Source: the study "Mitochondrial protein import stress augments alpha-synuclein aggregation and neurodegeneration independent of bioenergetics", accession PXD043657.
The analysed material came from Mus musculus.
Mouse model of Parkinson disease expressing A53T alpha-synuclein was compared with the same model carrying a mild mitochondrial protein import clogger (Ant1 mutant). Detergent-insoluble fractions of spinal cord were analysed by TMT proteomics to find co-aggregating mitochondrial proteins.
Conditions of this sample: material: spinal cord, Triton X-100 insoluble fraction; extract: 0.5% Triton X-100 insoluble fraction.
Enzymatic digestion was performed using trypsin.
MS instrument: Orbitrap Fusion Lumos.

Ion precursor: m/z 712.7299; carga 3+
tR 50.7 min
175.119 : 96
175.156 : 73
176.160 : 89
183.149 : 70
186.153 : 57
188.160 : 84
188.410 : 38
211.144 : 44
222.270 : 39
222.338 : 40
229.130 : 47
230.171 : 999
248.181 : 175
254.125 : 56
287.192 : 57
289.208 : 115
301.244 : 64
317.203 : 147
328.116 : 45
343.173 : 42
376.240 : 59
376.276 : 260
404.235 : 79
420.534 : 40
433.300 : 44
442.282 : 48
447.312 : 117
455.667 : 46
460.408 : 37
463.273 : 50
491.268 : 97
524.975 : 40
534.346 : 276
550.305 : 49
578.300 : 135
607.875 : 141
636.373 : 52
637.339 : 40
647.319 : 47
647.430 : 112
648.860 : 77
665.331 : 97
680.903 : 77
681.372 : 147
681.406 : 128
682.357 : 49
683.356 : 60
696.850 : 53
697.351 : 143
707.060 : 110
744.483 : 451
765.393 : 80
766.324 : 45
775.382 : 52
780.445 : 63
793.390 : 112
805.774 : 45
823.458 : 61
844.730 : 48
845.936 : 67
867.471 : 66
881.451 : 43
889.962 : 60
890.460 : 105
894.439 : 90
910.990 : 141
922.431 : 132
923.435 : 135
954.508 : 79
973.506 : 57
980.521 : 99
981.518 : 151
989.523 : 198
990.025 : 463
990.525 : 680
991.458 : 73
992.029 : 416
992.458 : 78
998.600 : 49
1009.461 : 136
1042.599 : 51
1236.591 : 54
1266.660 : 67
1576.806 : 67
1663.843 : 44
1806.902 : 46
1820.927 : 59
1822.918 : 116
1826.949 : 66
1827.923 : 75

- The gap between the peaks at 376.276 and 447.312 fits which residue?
  The distance between the peaks is 71.036, which fits the residue mass of alanine (A), 71.037.

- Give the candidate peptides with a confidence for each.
  (tmt)-SSSSSQESLNRPLSAK(tmt), 0.99

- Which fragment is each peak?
  intact tag 230.171; a1 289.208; b1 317.203; a2 376.240; y1 376.276; b2 404.235; y6-NH3++ 442.282; y2 447.312; a3 463.273; b3 491.268; y3 534.346; a4 550.305; b4 578.300; y9++ 607.875; a5 637.339; b5-H2O 647.319; y4 647.430; b5 665.331; b11++ 696.850; y5 744.483; a6 765.393; b6-H2O 775.382; b6 793.390; y13++ 823.458; a7 894.439; b7 922.431; b7 isotope 923.435; b8-H2O 991.458; b8-H2O isotope 992.458; b8 1009.461; b10 1236.591

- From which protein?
  CLIP-associating protein 1 (Clasp1, Q80TV8), residues 555 to 570.

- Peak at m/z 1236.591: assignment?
  m/z: 1236.591 | Ion: b10 | Description: the first 10 residues (SSSSSQESLN), charge 1+